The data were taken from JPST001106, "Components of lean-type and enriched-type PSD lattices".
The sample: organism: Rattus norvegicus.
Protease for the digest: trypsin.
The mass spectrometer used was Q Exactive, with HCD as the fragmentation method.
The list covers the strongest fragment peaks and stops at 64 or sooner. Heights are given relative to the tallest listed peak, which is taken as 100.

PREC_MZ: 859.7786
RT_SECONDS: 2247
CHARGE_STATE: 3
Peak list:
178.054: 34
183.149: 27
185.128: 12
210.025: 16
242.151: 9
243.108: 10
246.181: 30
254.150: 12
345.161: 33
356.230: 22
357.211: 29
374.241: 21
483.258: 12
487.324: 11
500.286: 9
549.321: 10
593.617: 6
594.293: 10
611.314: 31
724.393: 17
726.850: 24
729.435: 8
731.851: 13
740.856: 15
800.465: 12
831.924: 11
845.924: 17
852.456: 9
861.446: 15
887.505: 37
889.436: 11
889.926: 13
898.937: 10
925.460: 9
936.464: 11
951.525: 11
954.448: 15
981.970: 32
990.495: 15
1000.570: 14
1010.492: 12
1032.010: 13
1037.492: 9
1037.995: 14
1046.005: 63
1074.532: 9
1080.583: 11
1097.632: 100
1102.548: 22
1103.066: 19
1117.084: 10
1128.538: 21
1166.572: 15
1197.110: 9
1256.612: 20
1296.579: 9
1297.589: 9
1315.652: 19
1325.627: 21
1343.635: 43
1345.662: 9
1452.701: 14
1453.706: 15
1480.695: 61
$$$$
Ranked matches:
* ALC(cam)AEADRLQQSHPLSANQIQVK [99%]
Modified residues: carbamidomethylation on C3 | Formula: C108H181N35O36S | Theoretical neutral mass: 2576.3129 Da | Matched intensity: 68% | Cleavages seen: 14 of 22 | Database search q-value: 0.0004 | Residues whose order the peaks leave open: A1-L2, A4-Q10, V22-K23
Explained peaks:
mz,ion
185.13,b2
242.15,int LQ
243.11,int NQ
246.18,y2
345.16,b3
356.23,y3-H2O
357.21,y3-NH3
374.24,y3
483.26,int PLSAN
487.32,y4
549.32,y10^2
611.31,int PLSANQ
729.44,y6
731.85,b13-H2O^2
740.86,b13^2
800.47,y7
845.92,b15^2
887.51,y8
889.44,b16^2
981.97,b18^2
1000.57,y9
1037.49,b19-NH3^2
1038.00,b19-NH3^2+i
1046.01,b19^2
1097.63,y10
1102.55,b20^2
1117.08,y20^2
1128.54,b10
1166.57,b21^2
1197.11,y21^2
1256.61,b11
1325.63,b12-H2O
1343.64,b12
1452.70,a13
1453.71,a13+i
1480.70,b13